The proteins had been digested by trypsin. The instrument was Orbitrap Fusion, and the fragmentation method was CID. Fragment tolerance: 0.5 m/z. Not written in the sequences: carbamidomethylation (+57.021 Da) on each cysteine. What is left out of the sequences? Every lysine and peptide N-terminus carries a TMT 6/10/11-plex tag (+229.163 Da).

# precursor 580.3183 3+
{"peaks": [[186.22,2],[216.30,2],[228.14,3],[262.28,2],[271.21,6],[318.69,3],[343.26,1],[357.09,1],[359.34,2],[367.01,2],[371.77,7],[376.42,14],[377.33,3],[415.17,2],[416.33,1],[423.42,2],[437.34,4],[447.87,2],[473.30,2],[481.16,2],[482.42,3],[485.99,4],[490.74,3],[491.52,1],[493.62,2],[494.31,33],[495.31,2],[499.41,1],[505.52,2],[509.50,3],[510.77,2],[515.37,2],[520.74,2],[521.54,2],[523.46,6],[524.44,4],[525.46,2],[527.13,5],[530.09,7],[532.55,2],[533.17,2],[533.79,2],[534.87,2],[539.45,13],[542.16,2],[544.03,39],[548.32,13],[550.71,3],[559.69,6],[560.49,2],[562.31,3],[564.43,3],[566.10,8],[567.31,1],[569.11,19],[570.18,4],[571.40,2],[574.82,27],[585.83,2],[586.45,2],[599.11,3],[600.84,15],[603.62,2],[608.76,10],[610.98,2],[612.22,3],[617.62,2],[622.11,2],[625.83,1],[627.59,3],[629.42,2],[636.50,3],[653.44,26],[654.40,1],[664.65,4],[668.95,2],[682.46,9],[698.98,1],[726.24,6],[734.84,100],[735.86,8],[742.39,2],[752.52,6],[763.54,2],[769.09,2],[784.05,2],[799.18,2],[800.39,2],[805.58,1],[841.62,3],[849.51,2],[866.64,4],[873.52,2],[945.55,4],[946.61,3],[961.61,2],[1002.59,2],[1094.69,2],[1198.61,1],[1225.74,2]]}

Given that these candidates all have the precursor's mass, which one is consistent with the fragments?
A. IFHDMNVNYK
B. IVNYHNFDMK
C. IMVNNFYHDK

Answer: A
Count of matched b and y ions: 18 for A, 9 for B and 6 for C.

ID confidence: 0.99
Explained peaks: b7^2 at 544.03; b6^2 at 494.31; y3 at 653.44; b8^2 at 600.84; y1 at 376.42; y2 at 539.45; b9^2 at 682.46; b4^2 at 371.77; y4 at 752.52; y5 at 866.64; b5^2 at 437.34; b3 at 627.59; y1 isotope at 377.33; y3-17 at 636.50; y3 isotope at 654.40